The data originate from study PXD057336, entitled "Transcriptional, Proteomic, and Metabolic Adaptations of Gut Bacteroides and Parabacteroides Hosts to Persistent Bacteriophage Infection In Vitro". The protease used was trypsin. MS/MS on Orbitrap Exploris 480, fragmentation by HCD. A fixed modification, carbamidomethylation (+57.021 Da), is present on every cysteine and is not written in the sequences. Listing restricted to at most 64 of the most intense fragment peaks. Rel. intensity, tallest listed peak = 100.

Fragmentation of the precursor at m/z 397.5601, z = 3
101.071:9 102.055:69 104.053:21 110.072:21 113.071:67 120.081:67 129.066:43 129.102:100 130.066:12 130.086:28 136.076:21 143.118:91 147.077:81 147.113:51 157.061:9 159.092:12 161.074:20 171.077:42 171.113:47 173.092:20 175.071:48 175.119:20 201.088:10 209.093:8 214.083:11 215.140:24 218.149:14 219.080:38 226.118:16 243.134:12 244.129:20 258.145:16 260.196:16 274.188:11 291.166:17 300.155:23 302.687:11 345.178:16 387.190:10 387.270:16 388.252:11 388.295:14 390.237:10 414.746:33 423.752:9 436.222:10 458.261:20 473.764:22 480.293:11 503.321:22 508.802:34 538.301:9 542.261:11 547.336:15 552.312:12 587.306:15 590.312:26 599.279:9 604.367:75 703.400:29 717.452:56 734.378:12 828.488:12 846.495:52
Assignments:
- immonium E, 102.055
- y1-H2O+, 129.102
- y1-NH3+, 130.086
- a2+, 147.077
- y1+, 147.113
- b2-H2O+, 157.061
- b2+, 175.071
- b3-H2O+, 214.083
- int SGL, 258.145
- y2+, 260.196
- int GLE, 300.155
- y5++, 302.687
- b4+, 345.178
- int SGLE, 387.190
- y3+, 388.295
- y7-H2O++, 414.746
- y7++, 423.752
- int ITDK, 458.261
- y8++, 480.293
- y4+, 503.321
- y9++, 508.802
- y10++, 552.312
- b6+, 587.306
- y5+, 604.367
- y6+, 717.452
- y7-H2O+, 828.488
- y7+, 846.495
Putative IDs:
#1 SSGLEITDKIK (confidence 0.99)
Mass error: +2.6 ppm
Bonds covered: 10 of 10
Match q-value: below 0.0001
Neutral mass: 1189.658 Da